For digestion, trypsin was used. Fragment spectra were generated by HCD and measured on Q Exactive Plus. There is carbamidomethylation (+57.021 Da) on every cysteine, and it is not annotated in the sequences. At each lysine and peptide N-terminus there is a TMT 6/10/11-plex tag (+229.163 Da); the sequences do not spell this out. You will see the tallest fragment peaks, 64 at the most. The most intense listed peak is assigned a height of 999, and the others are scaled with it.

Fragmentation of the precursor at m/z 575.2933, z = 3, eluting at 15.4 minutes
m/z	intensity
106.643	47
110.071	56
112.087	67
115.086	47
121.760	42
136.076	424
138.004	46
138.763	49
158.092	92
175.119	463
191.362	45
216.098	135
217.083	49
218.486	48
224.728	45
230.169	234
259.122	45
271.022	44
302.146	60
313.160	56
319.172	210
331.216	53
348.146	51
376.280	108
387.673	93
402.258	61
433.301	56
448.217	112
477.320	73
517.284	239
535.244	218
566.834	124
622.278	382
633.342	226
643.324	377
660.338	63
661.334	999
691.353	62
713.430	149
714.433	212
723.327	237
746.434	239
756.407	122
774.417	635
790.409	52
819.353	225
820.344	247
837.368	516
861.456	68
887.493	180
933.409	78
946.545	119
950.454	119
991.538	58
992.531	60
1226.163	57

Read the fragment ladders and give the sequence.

The precursor has m/z 575.2933 and charge 3+, which gives a neutral mass of 1722.858 Da.

Reading from the C-terminal end, the y series starts at water plus a proton (19.018):
y1 175.119: +156.101 = R
y3 319.172: +144.053 = a mass that would fit G + S
y4 448.217: +129.045 = E
y5 535.244: +87.027 = S
y6 622.278: +87.034 = S
y7 723.327: +101.049 = T
y8 837.368: +114.041 = N
y9 950.454: +113.086 = L/I
The gap from the last y ion to the whole peptide (MH+) is 773.41, which corresponds to an unresolved gap

The b series goes from the N-terminus, and its starting value is a proton (1.007):
b1 331.216: +330.209 = T with the terminal +229.16
b2 402.258: +71.042 = A
b3 517.284: +115.026 = D
b5 661.334: +144.050 = a mass that would fit G + S
b6 774.417: +113.083 = L/I
b7 887.493: +113.076 = L/I

So far the sequence reads TAD<gap 144.050>LLNTSSE<gap 144.053>R, with masses in place of the unread parts. I and L are not distinguished.

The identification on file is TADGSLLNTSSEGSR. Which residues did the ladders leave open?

GS accounts for the 144.050 gap (calc. 144.053).
GS accounts for the 144.053 gap (calc. 144.053).
The peptide's calculated mass is 1722.859 Da.

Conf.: firm, 99%
Ions assigned:
112.087: immonium R-NH3
158.092: y1-NH3
175.119: y1
216.098: y4-NH3(2+)
217.083: SE internal
230.169: whole tag
259.122: y5-H2O(2+)
302.146: y3-NH3
319.172: y3
331.216: b1
402.258: b2
448.217: y4
517.284: b3
535.244: y5
622.278: y6
633.342: a5
643.324: b5-H2O
661.334: b5
723.327: y7
756.407: b6-H2O
774.417: b6
819.353: y8-H2O
820.344: y8-NH3
837.368: y8
887.493: b7
950.454: y9